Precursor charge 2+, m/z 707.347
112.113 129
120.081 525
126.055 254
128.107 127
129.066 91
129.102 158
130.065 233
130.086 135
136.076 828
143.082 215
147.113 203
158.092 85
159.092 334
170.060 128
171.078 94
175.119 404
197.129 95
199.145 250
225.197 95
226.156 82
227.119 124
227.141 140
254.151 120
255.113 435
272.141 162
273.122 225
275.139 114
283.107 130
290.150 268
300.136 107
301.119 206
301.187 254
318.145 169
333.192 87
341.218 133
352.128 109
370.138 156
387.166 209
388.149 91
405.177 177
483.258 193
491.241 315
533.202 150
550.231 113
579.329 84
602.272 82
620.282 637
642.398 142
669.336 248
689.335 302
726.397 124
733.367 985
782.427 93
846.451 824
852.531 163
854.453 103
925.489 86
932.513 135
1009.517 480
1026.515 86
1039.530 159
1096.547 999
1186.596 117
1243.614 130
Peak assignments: y1 at 175.119, y4 at 491.241, y5 at 620.282, y6 at 733.367, y7 at 846.451, y8 at 1009.517, y9 at 1096.547, y10 at 1243.614, b1 at 171.078, b2 at 318.145, b3 at 405.177, y1-NH3 at 158.092, y5-H2O at 602.272, b2-H2O at 300.136, b2-NH3 at 301.119, b3-H2O at 387.166, b3-NH3 at 388.149, b4-H2O at 550.231, a1 at 143.082, a2 at 290.150, immonium F at 120.081, immonium Y at 136.076
Peptide candidates:
1. [Acetyl]-QFSYLIENMAR, probable
Modified residues: acetylation on the N-terminus
Chemical formula: C63H96N16O19S
Calculated monoisotopic mass: 1412.6758 Da
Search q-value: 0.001
Measured neutral mass: 1412.679 Da
Order not shown by the fragments: N8-A10

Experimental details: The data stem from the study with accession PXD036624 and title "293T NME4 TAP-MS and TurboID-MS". Biological source: Homo sapiens. Sample conditions: strain: HEK293T; material: cells; treatment: bait: NME4. The digesting enzyme was trypsin. Spectra were acquired by HCD fragmentation; the instrument was Q Exactive HF.